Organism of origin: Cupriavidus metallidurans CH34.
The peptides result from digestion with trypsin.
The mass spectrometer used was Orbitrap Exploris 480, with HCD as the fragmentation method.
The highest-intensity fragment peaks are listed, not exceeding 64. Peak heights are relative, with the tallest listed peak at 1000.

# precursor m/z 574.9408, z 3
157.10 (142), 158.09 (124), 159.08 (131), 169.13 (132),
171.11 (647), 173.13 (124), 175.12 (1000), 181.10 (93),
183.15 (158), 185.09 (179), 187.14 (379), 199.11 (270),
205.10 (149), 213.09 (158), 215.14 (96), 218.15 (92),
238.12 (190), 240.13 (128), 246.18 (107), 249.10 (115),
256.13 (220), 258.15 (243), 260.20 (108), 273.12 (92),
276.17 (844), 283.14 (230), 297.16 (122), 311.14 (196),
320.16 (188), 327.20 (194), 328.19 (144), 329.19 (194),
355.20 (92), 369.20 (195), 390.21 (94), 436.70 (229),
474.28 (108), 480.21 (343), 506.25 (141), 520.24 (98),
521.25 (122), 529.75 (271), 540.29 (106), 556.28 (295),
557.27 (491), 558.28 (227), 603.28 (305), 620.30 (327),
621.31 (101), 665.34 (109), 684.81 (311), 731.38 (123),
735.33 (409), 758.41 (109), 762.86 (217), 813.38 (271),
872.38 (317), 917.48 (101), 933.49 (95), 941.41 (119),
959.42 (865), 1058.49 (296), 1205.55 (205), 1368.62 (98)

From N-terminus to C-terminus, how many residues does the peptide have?
15 residues long.

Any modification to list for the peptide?
No, none to report.

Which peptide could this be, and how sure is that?
PTGVYFVSHDNHGHR - 99%

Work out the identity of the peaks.
175.12 -> y1 | 369.20 -> y3 | 506.25 -> y4 | 620.30 -> y5 | 735.33 -> y6 | 872.38 -> y7 | 436.70 -> y7^2+ | 959.42 -> y8 | 480.21 -> y8^2+ | 1058.49 -> y9 | 529.75 -> y9^2+ | 1205.55 -> y10 | 603.28 -> y10^2+ | 1368.62 -> y11 | 684.81 -> y11^2+ | 762.86 -> y13^2+ | 813.38 -> y14^2+ | 199.11 -> b2 | 256.13 -> b3 | 355.20 -> b4 | 665.34 -> b6 | 158.09 -> y1-NH3 | 941.41 -> y8-H2O | 181.10 -> b2-H2O | 238.12 -> b3-H2O | 171.11 -> a2 | 327.20 -> a4 | 157.10 -> int. GV | 159.08 -> int. TG | 240.13 -> int. TGV-H2O | 258.15 -> int. TGV | 283.14 -> int. YF-CO | 311.14 -> int. YF | 320.16 -> int. GVY

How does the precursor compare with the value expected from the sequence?
The m/z should be 574.9414 in theory, so the error is -1.0 ppm.